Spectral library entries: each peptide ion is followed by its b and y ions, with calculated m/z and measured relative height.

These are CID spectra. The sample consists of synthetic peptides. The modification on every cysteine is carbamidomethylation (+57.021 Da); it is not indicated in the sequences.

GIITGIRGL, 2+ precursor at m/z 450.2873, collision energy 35
132.1019 = 2 y1
171.1128 = 15 b2
189.1234 = 7 y2
229.6579 = 1 y4²⁺
258.1686 = 1 y5²⁺
284.1969 = 32 b3
308.6925 = 2 y6²⁺
345.2245 = 21 y3
356.2292 = 13 b7²⁺
365.2345 = 94 y7²⁺
385.2445 = 71 b4
421.7766 = 3 y8²⁺
442.2660 = 55 b5
458.3085 = 24 y4
515.3300 = 84 y5
555.3501 = 16 b6
616.3777 = 100 y6
711.4512 = 18 b7
729.4617 = 40 y7
768.4727 = 8 b8
842.5458 = 1 y8

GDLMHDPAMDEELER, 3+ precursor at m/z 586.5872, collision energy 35
173.0557 = 6 b2
175.1190 = 5 y1
209.1264 = 1 y3²⁺
273.6477 = 2 y4²⁺
286.1397 = 4 b3
304.1616 = 22 y2
335.1367 = 1 b6²⁺
338.1690 = 3 y5²⁺
395.6825 = 19 y6²⁺
417.1802 = 49 b4
417.2456 = 49 y3
419.1816 = 30 b8²⁺
461.2028 = 47 y7²⁺
496.7213 = 1 y8²⁺
542.2153 = 34 b10²⁺
545.2477 = 14 y9²⁺
546.2882 = 58 y4
554.2391 = 6 b5
602.7612 = 3 y10²⁺
606.7366 = 36 b11²⁺
669.2661 = 11 b6
671.2579 = 51 b12²⁺
671.2906 = 51 y11²⁺
675.3308 = 42 y5
727.8000 = 53 b13²⁺
736.8109 = 7 y12²⁺
766.3188 = 5 b7
790.3577 = 100 y6
792.3212 = 20 b14²⁺
793.3529 = 16 y13²⁺
837.3560 = 69 b8
921.3982 = 28 y7
968.3964 = 28 b9
992.4354 = 1 y8
1083.4233 = 8 b10
1089.4882 = 1 y9
1212.4659 = 1 b11
1341.5085 = 1 b12
1341.5740 = 1 y11

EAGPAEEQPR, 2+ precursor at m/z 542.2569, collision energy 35
175.1190 = 4 y1
201.0870 = 2 b2
258.1085 = 1 b3
272.1717 = 83 y2
355.1612 = 16 b4
365.1799 = 1 y6²⁺
400.2303 = 44 y3
413.7063 = 51 y7²⁺
426.1983 = 2 b5
442.2170 = 100 y8²⁺
477.7356 = 5 y9²⁺
529.2729 = 86 y4
555.2409 = 7 b6
658.3155 = 71 y5
684.2835 = 4 b7
729.3526 = 9 y6
812.3421 = 7 b8
826.4053 = 10 y7
883.4268 = 15 y8
909.3948 = 1 b9
954.4639 = 1 y9

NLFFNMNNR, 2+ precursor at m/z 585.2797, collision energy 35
175.1190 = 1 y1
228.1343 = 20 b2
289.1619 = 4 y2
324.6477 = 1 y5²⁺
375.2027 = 55 b3
398.1819 = 1 y6²⁺
403.2048 = 16 y3
471.7162 = 27 y7²⁺
522.2711 = 12 b4
528.2582 = 6 y8²⁺
534.2453 = 17 y4
636.3140 = 4 b5
648.2882 = 40 y5
767.3545 = 5 b6
795.3566 = 95 y6
881.3975 = 2 b7
942.4250 = 100 y7
995.4404 = 2 b8
1055.5092 = 1 y8

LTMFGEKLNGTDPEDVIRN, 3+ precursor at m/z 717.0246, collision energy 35
215.1390 = 3 b2
251.1608 = 1 y4²⁺
289.1619 = 5 y2
346.1795 = 2 b3
373.1956 = 1 y6²⁺
402.2459 = 9 y3
404.2071 = 1 b7²⁺
421.7220 = 58 y7²⁺
460.7491 = 1 b8²⁺
479.2354 = 7 y8²⁺
493.2479 = 4 b4
501.3144 = 8 y4
529.7593 = 1 y9²⁺
546.2813 = 1 b10²⁺
550.2694 = 2 b5
596.8052 = 3 b11²⁺
615.2914 = 5 y11²⁺
616.3413 = 15 y5
654.3187 = 27 b12²⁺
671.8335 = 3 y12²⁺
679.3120 = 8 b6
702.8450 = 3 b13²⁺
735.8810 = 6 y13²⁺
745.3839 = 6 y6
767.3663 = 8 b14²⁺
800.4023 = 8 y14²⁺
807.4069 = 3 b7
824.8798 = 5 b15²⁺
828.9130 = 32 y15²⁺
842.4366 = 57 y7
874.4140 = 10 b16²⁺
902.4472 = 63 y16²⁺
920.4910 = 5 b8
930.9561 = 9 b17²⁺
957.4636 = 14 y8
967.9675 = 100 y17²⁺
1009.0066 = 33 b18²⁺
1018.4913 = 10 y18²⁺
1034.5339 = 4 b9
1058.5112 = 1 y9
1091.5554 = 2 b10
1115.5327 = 2 y10
1192.6030 = 4 b11
1229.5757 = 1 y11
1307.6300 = 16 b12
1342.6598 = 1 y12
1404.6827 = 1 b13
1470.7546 = 1 y13
1533.7253 = 1 b14

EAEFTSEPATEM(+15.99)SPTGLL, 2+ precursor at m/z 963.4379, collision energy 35
302.2074 = 1 y3
330.1296 = 1 b3
403.2551 = 1 y4
477.1980 = 1 b4
500.3079 = 4 y5
578.2457 = 3 b5
587.3399 = 4 y6
665.2777 = 4 b6
734.3753 = 6 y7
794.3203 = 53 b7
863.4179 = 9 y8
891.3730 = 1 b8
964.4656 = 1 y9
1035.5027 = 1 y10
1063.4579 = 7 b10
1132.5554 = 100 y11
1192.5005 = 4 b11
1261.5980 = 8 y12
1339.5359 = 4 b12
1348.6301 = 6 y13
1426.5679 = 3 b13
1449.6777 = 4 y14
1523.6206 = 1 b14
1596.7462 = 3 y15
1624.6683 = 1 b15
1681.6898 = 1 b16

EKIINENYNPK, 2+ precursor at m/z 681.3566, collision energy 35
244.1656 = 17 y2
258.1448 = 13 b2
318.1610 = 1 y5²⁺
358.2085 = 11 y3
364.2029 = 1 b6²⁺
371.2289 = 39 b3
421.2243 = 1 b7²⁺
439.7038 = 2 y7²⁺
484.3130 = 20 b4
496.2458 = 1 y8²⁺
521.2719 = 9 y4
552.7878 = 2 y9²⁺
559.7775 = 1 b9²⁺
598.3559 = 5 b5
608.3038 = 2 b10²⁺
616.8353 = 30 y10²⁺
635.3148 = 30 y5
727.3985 = 4 b6
764.3574 = 29 y6
841.4414 = 3 b7
878.4003 = 100 y7
991.4843 = 99 y8
1004.5048 = 5 b8
1104.5684 = 65 y9
1118.5476 = 19 b9
1215.6005 = 2 b10
1232.6633 = 1 y10

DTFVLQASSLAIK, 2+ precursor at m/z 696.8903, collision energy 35
217.0819 = 1 b2
260.1969 = 7 y2
331.2340 = 16 y3
345.2133 = 1 y7²⁺
364.1503 = 21 b3
409.2425 = 1 y8²⁺
444.3181 = 14 y4
463.2187 = 43 b4
465.7846 = 2 y9²⁺
515.3188 = 1 y10²⁺
531.3501 = 29 y5
576.3028 = 40 b5
588.8530 = 30 y11²⁺
618.3821 = 52 y6
639.3768 = 1 y12²⁺
689.4192 = 42 y7
704.3614 = 3 b6
775.3985 = 34 b7
817.4778 = 74 y8
862.4305 = 19 b8
930.5618 = 100 y9
949.4625 = 7 b9
1029.6302 = 23 y10
1062.5466 = 12 b10
1133.5837 = 21 b11
1176.6987 = 5 y11
1246.6677 = 38 b12

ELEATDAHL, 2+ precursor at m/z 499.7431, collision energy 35
243.1339 = 7 b2
269.1608 = 9 y2
278.6399 = 1 y5²⁺
340.1979 = 17 y3
372.1765 = 6 b3
378.6798 = 18 y7²⁺
434.1958 = 1 b8²⁺
435.2218 = 1 y8²⁺
443.2137 = 3 b4
455.2249 = 100 y4
544.2613 = 2 b5
556.2725 = 93 y5
627.3097 = 60 y6
659.2883 = 3 b6
730.3254 = 1 b7
756.3522 = 30 y7
867.3843 = 1 b8
869.4363 = 1 y8

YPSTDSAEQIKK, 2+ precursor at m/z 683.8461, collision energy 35
261.1234 = 7 b2
275.2078 = 5 y2
348.1554 = 3 b3
358.7187 = 1 y6²⁺
388.2918 = 4 y3
402.2347 = 2 y7²⁺
449.2031 = 2 b4
459.7482 = 3 y8²⁺
510.2720 = 5 y9²⁺
516.3504 = 8 y4
553.7880 = 35 y10²⁺
564.2300 = 18 b5
602.3144 = 100 y11²⁺
645.3930 = 7 y5
651.2620 = 34 b6
716.4301 = 9 y6
722.2991 = 2 b7
803.4622 = 30 y7
851.3417 = 6 b8
918.4891 = 18 y8
979.4003 = 10 b9
1019.5367 = 17 y9
1092.4844 = 18 b10
1106.5688 = 38 y10
1203.6216 = 4 y11
1220.5793 = 13 b11

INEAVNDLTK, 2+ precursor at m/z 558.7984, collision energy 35
228.1343 = 28 b2
248.1605 = 6 y2
295.6609 = 1 y5²⁺
345.1951 = 1 y6²⁺
357.1768 = 25 b3
361.2445 = 5 y3
380.7136 = 1 y7²⁺
428.2140 = 17 b4
445.2349 = 1 y8²⁺
476.2715 = 10 y4
502.2564 = 16 y9²⁺
527.2824 = 20 b5
590.3144 = 69 y5
641.3253 = 3 b6
689.3828 = 76 y6
756.3522 = 3 b7
760.4199 = 71 y7
869.4363 = 5 b8
889.4625 = 100 y8
970.4840 = 5 b9
1003.5055 = 16 y9

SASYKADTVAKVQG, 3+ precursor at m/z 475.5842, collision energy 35
159.0764 = 6 b2
204.0979 = 1 y2
216.1343 = 1 y4²⁺
246.1084 = 1 b3
251.6528 = 1 y5²⁺
269.1370 = 1 b5²⁺
301.1870 = 4 y6²⁺
303.1663 = 1 y3
351.7109 = 2 y7²⁺
362.1690 = 1 b7²⁺
409.1718 = 2 b4
409.2243 = 2 y8²⁺
412.6929 = 4 b8²⁺
431.2613 = 5 y4
444.7429 = 12 y9²⁺
462.2271 = 9 b9²⁺
497.7456 = 2 b10²⁺
502.2984 = 35 y5
508.7904 = 1 y10²⁺
537.2667 = 1 b5
590.3220 = 7 y11²⁺
601.3668 = 3 y6
608.3038 = 2 b6
611.3273 = 2 b12²⁺
633.8381 = 100 y12²⁺
669.3566 = 3 y13²⁺
675.3566 = 7 b13²⁺
702.4145 = 1 y7
723.3308 = 2 b7
817.4414 = 1 y8
824.3785 = 5 b8
888.4785 = 1 y9
923.4469 = 1 b9
994.4840 = 1 b10